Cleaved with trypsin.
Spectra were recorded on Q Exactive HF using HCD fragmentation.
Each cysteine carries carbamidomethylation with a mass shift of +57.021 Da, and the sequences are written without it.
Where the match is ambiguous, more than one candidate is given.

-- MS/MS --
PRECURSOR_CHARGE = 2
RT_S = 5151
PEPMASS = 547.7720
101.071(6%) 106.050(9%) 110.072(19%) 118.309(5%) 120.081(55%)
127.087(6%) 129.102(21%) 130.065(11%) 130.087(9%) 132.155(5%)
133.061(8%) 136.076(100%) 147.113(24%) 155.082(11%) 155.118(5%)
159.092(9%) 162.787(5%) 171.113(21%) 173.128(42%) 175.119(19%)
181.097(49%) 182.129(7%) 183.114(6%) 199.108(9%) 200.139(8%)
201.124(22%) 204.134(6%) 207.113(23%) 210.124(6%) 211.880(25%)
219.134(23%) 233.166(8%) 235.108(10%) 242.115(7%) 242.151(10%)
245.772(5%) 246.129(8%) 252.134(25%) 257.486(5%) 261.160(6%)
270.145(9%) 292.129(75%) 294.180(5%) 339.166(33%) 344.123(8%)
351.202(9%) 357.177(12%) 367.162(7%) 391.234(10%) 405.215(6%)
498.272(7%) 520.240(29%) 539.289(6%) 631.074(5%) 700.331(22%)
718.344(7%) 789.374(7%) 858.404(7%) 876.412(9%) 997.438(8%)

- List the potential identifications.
  YQLDPTASIS
Assignment confidence: near certain
Other candidates: none close

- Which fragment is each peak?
  imm. Q at 101.07; y1 at 106.05; imm. Y at 136.08; y2-H2O at 201.12; y2 at 219.13; internal PTA-H2O at 252.13; internal PTA at 270.15; b2 at 292.13; internal QLD at 357.18; b3 at 405.22; b4 at 520.24; b6-H2O at 700.33; b6 at 718.34; b7 at 789.37; b8-H2O at 858.40; b8 at 876.41

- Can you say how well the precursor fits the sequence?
  Computed m/z 547.7719, giving +0.3 ppm error.

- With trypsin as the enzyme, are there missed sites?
  No site was missed.